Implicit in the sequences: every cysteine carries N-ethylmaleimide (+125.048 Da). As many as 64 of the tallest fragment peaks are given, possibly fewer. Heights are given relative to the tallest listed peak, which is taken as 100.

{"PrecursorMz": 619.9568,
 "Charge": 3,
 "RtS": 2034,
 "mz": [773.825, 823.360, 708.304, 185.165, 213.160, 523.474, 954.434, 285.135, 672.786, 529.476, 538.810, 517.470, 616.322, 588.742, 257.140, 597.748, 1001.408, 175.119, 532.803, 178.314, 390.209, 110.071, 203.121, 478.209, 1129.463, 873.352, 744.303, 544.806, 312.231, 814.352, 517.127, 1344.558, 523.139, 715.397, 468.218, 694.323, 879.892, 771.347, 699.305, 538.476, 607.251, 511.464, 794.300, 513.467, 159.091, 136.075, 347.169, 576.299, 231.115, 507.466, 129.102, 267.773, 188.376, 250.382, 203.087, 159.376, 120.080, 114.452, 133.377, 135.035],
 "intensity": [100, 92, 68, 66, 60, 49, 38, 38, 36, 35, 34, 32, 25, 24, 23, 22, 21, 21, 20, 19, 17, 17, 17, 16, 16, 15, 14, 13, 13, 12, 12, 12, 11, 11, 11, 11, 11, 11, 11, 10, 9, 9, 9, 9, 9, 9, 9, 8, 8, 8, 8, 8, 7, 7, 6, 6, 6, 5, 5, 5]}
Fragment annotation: 110.071 [H immonium], 175.119 [y1], 185.165 [a2], 203.087 [int(MA)], 203.121 [int(VM-CO)], 213.160 [b2], 231.115 [int(VM)], 312.231 [b3], 347.169 [y3], 478.209 [y4], 607.251 [y5], 672.786 [y11++], 699.305 [y12-H2O++], 708.304 [y12++], 744.303 [y6], 773.825 [y13++], 814.352 [y14-H2O++], 823.360 [y14++], 873.352 [y7], 879.892 [y15++], 1001.408 [y8], 1129.463 [y9], 1344.558 [y11]
Best match: VLVMASQQQEHEMGDR, probability 99%
Calculated monoisotopic mass: 1856.8509 Da
Mass error: -1.3 ppm
Intensity explained: 53%
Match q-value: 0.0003
Measured neutral mass: 1856.849 Da
Residues whose order the peaks leave open: S6-Q7, G14-D15

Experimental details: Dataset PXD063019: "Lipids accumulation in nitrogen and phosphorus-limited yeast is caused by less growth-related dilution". Organisms in this study: Yarrowia lipolytica and Rhodotorula toruloides. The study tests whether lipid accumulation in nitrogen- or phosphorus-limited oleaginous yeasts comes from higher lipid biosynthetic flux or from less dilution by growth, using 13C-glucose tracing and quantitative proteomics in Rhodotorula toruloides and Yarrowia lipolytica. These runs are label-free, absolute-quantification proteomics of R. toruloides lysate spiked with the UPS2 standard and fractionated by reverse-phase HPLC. The sample: strain: IFO0880; material: cells; method: label-free data-dependent acquisition, Orbitrap Fusion Lumos. Proteins were subjected to digestion with trypsin. Fragment ions were generated by HCD.